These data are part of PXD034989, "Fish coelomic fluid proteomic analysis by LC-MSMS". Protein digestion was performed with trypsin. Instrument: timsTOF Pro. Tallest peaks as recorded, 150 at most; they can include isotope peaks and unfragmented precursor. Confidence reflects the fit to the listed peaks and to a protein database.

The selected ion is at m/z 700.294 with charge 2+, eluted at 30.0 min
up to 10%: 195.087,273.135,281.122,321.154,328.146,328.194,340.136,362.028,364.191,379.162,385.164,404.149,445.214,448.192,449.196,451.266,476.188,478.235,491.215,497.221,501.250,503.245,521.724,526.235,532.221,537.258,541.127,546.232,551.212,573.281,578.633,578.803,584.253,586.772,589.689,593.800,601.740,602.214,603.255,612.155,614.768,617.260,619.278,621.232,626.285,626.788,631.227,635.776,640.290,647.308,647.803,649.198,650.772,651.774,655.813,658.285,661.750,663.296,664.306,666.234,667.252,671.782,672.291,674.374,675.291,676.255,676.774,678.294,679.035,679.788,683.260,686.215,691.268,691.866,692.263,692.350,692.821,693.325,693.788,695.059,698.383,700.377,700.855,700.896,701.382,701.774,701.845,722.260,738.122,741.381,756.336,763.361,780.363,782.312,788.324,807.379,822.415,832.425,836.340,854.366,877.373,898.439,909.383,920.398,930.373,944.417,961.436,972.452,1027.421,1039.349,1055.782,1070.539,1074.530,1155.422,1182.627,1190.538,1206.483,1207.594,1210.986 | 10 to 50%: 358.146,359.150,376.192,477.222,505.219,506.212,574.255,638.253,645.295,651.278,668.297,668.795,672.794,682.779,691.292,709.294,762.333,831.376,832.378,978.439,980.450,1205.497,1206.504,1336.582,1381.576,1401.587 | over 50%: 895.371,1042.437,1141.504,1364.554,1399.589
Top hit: GHYFWAM[Oxidation]DSNR
How sure: 0.99
Modifications: oxidation on M7
Molecular formula: C62H82N18O18S
Bond coverage: 8 of 10
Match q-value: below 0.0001
Observed mass: 1398.573 Da
Order not shown by the fragments: S9-R11
Annotated peaks: b2 (195.087); b3-H2O (340.136); b3 (358.146); y3 (376.192); y7^2 (448.192); a4 (477.222); y4 (491.215); b4 (505.219); y8^2 (521.724); y5-CH4SO (574.255); y9^2 (603.255); y5-NH3 (621.232); y5 (638.253); y6-CH4SO (645.295); precursor-CH4SO^2 (668.297); precursor-CH4SO^2 isotope (668.795); y10^2 (671.782); b5 (691.292); y6 (709.294); b6 (762.333); y7-CH4SO (831.376); y7-CH4SO isotope (832.378); y7 (895.371); y8-CH4SO (978.439); y8 (1042.437); y9-CH4SO (1141.504); y9 (1205.497); precursor (1399.589)